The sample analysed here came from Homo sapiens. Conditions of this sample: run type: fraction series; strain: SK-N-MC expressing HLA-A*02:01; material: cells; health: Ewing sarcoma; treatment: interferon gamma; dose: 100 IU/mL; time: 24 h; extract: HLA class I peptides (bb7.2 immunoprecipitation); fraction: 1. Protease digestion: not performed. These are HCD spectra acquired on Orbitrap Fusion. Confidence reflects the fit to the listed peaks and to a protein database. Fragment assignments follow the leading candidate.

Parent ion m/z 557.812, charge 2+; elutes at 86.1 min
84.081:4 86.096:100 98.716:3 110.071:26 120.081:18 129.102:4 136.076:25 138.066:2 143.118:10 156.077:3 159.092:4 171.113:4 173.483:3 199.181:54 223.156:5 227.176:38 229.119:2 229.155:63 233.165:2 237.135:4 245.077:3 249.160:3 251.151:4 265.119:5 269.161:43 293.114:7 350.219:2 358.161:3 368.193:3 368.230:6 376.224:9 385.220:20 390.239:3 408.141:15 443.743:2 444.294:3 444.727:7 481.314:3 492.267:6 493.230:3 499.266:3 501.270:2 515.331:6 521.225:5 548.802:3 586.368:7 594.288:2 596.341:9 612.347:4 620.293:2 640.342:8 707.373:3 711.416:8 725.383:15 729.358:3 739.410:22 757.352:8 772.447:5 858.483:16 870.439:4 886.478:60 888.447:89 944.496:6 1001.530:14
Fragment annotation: [(269.161, "y2+ +HI"), (368.230, "y3+ +V"), (481.314, "y4+ +L"), (596.341, "y5+ +D"), (725.383, "y6+ +E"), (888.447, "y7+ +Y"), (444.727, "y7++"), (1001.530, "y8+ +L"), (501.270, "y8++"), (227.176, "b2+ +IL"), (390.239, "b3+ +Y"), (492.267, "b8++"), (251.151, "y2-H2O+"), (350.219, "y3-H2O+"), (707.373, "y6-H2O+"), (870.439, "y7-H2O+"), (199.181, "a2+"), (548.802, "prec-H2O++"), (229.119, "internal-DL"), (237.135, "internal-VH"), (245.077, "internal-ED"), (265.119, "internal-YE-CO"), (293.114, "internal-YE"), (358.161, "internal-EDL"), (408.141, "internal-YED"), (521.225, "internal-LYED"), (86.096, "L/I immonium"), (110.071, "H immonium"), (136.076, "Y immonium")]
Top hit: ILYEDLVHI
Assignment confidence: secure, 99%
Chemical formula: C53H83N11O15
Bond coverage: 8 of 8
Protein match: Protein FAM171A2 (FAM171A2, A8MVW0)